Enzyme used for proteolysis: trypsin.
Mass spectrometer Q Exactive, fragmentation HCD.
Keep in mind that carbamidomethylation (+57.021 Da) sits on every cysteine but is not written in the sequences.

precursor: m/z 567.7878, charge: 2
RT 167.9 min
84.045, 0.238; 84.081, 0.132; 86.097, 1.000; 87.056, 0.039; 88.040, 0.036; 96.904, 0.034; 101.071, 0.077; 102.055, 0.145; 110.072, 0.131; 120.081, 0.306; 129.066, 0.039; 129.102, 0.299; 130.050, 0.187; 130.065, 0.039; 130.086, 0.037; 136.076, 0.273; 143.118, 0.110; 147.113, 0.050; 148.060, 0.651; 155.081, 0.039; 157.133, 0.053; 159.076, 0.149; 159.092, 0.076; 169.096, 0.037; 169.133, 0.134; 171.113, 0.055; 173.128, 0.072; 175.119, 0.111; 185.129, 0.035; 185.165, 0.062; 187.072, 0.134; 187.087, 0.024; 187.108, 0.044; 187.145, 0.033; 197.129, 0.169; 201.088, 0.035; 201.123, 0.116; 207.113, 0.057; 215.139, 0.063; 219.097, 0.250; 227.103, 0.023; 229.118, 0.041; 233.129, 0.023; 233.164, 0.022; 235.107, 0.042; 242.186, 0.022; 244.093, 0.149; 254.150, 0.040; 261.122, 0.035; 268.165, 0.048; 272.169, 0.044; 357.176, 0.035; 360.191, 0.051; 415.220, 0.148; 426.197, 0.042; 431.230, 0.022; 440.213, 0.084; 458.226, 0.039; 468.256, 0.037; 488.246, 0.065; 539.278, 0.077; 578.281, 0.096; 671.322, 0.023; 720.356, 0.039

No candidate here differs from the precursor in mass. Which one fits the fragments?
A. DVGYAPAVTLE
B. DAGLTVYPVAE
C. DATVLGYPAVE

Candidate B.

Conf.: 0.99
Peak identities: 84.045 -> imm E-18, 86.097 -> imm L/I, 88.040 -> a(1), 101.071 -> int. AG-28, 102.055 -> imm E, 129.066 -> int. AG, 130.050 -> y(1)-18, 136.076 -> imm Y, 143.118 -> int. GL-28, 148.060 -> y(1), 159.076 -> a(2), 169.133 -> int. PV-28, 171.113 -> int. GL, 173.128 -> int. TV-28, 187.072 -> b(2), 187.145 -> int. LT-28, 197.129 -> int. PV, 201.088 -> y(2)-18, 201.123 -> int. TV, 215.139 -> int. LT, 219.097 -> y(2), 233.129 -> int. YP-28, 244.093 -> b(3), 261.122 -> int. YP, 268.165 -> int. PVA, 357.176 -> b(4), 360.191 -> int. VYP, 415.220 -> y(4), 431.230 -> int. YPVA, 440.213 -> b(5)-18, 458.226 -> b(5), 539.278 -> b(6)-18, 578.281 -> y(5), 720.356 -> b(7)